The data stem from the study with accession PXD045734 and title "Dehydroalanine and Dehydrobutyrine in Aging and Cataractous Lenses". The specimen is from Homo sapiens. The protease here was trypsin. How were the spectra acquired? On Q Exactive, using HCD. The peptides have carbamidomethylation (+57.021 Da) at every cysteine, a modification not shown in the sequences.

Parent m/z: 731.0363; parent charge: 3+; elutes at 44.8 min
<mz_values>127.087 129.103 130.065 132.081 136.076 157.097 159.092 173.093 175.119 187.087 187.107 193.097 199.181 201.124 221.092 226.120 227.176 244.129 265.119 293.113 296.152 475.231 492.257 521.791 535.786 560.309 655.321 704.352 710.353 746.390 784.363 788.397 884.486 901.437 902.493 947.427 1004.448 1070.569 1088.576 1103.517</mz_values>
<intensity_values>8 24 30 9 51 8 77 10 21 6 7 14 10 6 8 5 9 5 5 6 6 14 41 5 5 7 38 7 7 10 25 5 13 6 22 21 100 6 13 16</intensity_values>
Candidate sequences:
  VGSVKVSSGTWVGYQ[+0.9840]YPGYR, 0.99
Formula: C101H147N25O30; Precursor mass error: +5.7 ppm; Share of listed intensity explained: 80%; Cleavages seen: 10 of 19; From protein: Beta-crystallin B1 (CRYBB1, P53674); Position in protein: 183-202; Organism: Homo sapiens; Observed mass: 2190.087 Da
What each peak is: 1004.448: y8 | 159.092: imm W | 136.076: imm Y | 492.257: y4 | 655.321: y5 | 784.363: y6 | 129.103: a2 | 902.493: b10 | 947.427: y7 | 175.119: y1 | 1103.517: y9 | 193.097: internal GY-CO | 475.231: y4-NH3 | 1088.576: b11 | 884.486: b10-H2O | 221.092: internal GY | 157.097: b2 | 187.107: internal SV | 293.113: internal YQ[+0.9840] | 1070.569: b11-H2O | 535.786: b11-H2O++ | 244.129: b3 | 226.120: b3-H2O | 265.119: internal YQ[+0.9840]-CO